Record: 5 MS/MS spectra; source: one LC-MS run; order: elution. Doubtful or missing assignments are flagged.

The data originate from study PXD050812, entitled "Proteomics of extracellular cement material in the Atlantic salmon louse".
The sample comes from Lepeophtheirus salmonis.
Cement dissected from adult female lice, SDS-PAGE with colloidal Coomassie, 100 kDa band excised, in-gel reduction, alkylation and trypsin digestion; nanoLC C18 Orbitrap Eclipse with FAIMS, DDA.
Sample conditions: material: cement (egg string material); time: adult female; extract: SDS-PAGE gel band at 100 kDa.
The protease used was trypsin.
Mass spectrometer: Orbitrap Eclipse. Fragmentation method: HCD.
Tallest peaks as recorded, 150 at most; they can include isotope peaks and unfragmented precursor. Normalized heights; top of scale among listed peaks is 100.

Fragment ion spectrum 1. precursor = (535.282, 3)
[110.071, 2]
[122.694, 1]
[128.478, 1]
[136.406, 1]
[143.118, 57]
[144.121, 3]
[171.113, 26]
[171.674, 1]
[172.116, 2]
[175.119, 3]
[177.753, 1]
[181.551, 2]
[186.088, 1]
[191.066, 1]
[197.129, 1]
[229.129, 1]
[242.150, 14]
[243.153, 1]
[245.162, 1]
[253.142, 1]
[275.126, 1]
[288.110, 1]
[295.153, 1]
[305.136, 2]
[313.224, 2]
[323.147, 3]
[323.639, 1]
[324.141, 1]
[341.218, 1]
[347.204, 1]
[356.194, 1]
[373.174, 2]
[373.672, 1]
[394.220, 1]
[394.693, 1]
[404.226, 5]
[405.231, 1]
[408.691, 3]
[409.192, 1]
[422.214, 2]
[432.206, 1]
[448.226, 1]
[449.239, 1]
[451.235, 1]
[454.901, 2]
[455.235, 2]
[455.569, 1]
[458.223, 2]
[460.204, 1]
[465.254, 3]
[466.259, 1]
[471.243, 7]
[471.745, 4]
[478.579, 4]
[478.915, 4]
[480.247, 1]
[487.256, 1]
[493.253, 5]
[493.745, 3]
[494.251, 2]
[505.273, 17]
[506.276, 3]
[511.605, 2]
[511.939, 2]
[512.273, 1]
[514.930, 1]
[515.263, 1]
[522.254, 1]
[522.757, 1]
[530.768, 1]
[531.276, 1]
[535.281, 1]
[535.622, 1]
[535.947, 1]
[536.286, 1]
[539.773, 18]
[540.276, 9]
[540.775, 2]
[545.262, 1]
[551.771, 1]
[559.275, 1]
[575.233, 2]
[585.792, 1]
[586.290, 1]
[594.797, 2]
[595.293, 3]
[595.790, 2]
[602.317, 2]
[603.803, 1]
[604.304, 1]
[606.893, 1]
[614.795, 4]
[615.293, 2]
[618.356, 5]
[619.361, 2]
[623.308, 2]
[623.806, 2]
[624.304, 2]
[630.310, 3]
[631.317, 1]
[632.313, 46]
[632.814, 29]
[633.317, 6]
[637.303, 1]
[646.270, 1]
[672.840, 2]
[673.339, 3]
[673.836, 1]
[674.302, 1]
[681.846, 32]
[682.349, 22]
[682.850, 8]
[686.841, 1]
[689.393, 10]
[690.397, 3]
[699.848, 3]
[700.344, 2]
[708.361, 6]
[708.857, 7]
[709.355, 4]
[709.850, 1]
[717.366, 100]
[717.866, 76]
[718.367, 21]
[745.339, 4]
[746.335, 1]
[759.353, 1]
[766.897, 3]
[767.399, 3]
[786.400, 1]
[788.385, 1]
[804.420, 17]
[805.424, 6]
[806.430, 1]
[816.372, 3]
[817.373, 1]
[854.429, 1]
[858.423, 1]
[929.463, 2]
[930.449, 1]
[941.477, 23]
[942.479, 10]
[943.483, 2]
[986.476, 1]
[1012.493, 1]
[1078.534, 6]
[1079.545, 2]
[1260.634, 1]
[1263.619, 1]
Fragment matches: 175.119: y1 +R, 347.204: y3 +TA, 404.226: y4 +G, 505.273: y5 +T, 253.142: y5++, 618.356: y6 +I, 689.393: y7 +A, 804.420: y8 +D, 941.477: y9 +H, 471.243: y9++, 1078.534: y10 +H, 539.773: y10++, 603.803: y11++ +Q, 1263.619: y12 +G, 632.313: y12++, 681.846: y13++ +V, 454.901: y13+++, 717.366: y14++ +A, 478.579: y14+++, 766.897: y15++ +V, 511.605: y15+++, 171.113: b2 +AV, 242.150: b3 +A, 341.218: b4 +V, 458.223: b9++, 986.476: b10 +A, 493.745: b10++, 229.129: y2-NH3, 530.768: y10-H2O++, 594.797: y11-H2O++, 595.293: y11-NH3++, 623.308: y12-H2O++, 623.806: y12-NH3++, 672.840: y13-H2O++, 673.339: y13-NH3++, 708.361: y14-H2O++, 708.857: y14-NH3++, 143.118: a2, 313.224: a4, 535.281: parent+++, 186.088: int GQ, 275.126: int HH, 323.147: int GQH, 356.194: int AVGQ, 422.214: int VGQH, 460.204: int GQHH, 110.071: imm. H, 144.121: a2 isotope, 172.116: b2 isotope, 243.153: b3 isotope, 405.231: y4 isotope, 455.235: y13+++ isotope, 455.569: y13+++ 2nd isotope, 471.745: y9++ isotope, 478.915: y14+++ isotope, 494.251: b10++ isotope, 506.276: y5 isotope, 511.939: y15+++ isotope, 512.273: y15+++ 2nd isotope, 540.276: y10++ isotope, 540.775: y10++ 2nd isotope, 595.790: y11-NH3++ isotope, 604.304: y11++ isotope, 619.361: y6 isotope, 624.304: y12-NH3++ isotope, 632.814: y12++ isotope, 633.317: y12++ 2nd isotope, 673.836: y13-NH3++ isotope, 682.349: y13++ isotope, 682.850: y13++ 2nd isotope, 690.397: y7 isotope, 709.355: y14-NH3++ isotope, 709.850: y14-NH3++ 2nd isotope, 717.866: y14++ isotope, 718.367: y14++ 2nd isotope, 767.399: y15++ isotope, 805.424: y8 isotope, 806.430: y8 2nd isotope, 942.479: y9 isotope, 943.483: y9 2nd isotope, 1079.545: y10 isotope
Likeliest peptide: AVAVGQHHDAITGTAR - confident
Chemical formula: C67H110N24O22 | Backbone bonds with an ion: 14 of 15

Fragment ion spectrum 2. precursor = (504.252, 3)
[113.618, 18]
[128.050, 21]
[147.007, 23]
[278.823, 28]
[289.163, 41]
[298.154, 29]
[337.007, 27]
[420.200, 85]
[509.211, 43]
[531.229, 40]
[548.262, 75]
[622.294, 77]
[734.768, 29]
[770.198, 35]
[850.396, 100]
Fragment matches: 289.163: y3 +GGR, 420.200: y4 +M, 548.262: y5 +Q, 509.211: b5, 622.294: b6 +L, 850.396: b8 +LD, 531.229: y5-NH3
Likeliest peptide: DAHNALLDIQMGGR - probable
Chemical formula: C62H103N21O21S | Backbone bonds with an ion: 6 of 13

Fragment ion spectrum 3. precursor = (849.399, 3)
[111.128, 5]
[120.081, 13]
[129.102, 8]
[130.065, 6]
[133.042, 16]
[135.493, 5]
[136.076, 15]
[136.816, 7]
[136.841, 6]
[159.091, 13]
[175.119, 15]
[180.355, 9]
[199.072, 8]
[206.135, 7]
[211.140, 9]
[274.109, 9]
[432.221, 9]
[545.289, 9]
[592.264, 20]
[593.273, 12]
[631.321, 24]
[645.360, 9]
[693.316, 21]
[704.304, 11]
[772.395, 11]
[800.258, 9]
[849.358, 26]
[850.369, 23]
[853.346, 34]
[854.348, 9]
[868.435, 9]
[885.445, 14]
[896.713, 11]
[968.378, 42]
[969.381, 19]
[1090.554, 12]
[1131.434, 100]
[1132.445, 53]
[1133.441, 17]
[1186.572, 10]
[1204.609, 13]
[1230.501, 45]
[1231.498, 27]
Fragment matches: 175.119: y1 +R, 592.264: y6, 693.316: y7 +T, 853.346: y8 +C[Carbamidomethyl], 968.378: y9 +D, 1131.434: y10 +Y, 1230.501: y11 +V, 772.395: b8, 868.435: b9-NH3, 1186.572: b12-NH3, 432.221: int IFGN, 120.081: imm. F, 133.042: imm. C(cam), 136.076: imm. Y, 593.273: y6 isotope, 854.348: y8 isotope, 969.381: y9 isotope, 1132.445: y10 isotope, 1133.441: y10 2nd isotope, 1231.498: y11 isotope
Likeliest peptide: VASTENGIIFGNIVYDC[Carbamidomethyl]TGASSDR - probable
Chemical formula: C107H168N30O40S | Backbone bonds with an ion: 8 of 23

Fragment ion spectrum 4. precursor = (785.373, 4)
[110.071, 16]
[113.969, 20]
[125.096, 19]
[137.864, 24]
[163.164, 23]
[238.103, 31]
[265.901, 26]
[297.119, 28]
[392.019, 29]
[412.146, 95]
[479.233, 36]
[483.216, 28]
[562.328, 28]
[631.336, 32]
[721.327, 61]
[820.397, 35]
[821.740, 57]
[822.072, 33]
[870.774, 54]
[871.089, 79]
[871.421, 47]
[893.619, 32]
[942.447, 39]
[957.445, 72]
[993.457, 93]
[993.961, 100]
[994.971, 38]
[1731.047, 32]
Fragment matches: 721.327: y6, 820.397: y7 +V, 957.445: y8 +H, 479.233: y8++, 993.457: y17++, 821.740: y22+++, 297.119: b3-H2O, 412.146: b4-H2O, 110.071: imm. H, 822.072: y22+++ isotope, 993.961: y17++ isotope
Likeliest peptide: EGQDVFGVAHIFASFNDTFVHVTDLC[Carbamidomethyl]GR - possible

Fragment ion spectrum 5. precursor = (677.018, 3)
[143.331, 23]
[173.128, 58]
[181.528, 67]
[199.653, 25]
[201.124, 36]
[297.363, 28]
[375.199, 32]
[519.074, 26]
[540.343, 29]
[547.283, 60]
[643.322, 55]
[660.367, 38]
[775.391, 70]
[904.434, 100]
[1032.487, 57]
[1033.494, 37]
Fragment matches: 375.199: y3 +AER, 547.283: y5 +TA, 660.367: y6 +L, 775.391: y7 +D, 904.434: y8 +E, 1032.487: y9 +Q, 201.124: b2 +SL, 643.322: b6, 173.128: a2, 1033.494: y9 isotope
Likeliest peptide: SLEAELIQIQEDLTAAER - probable
Chemical formula: C86H145N23O33 | Backbone bonds with an ion: 8 of 17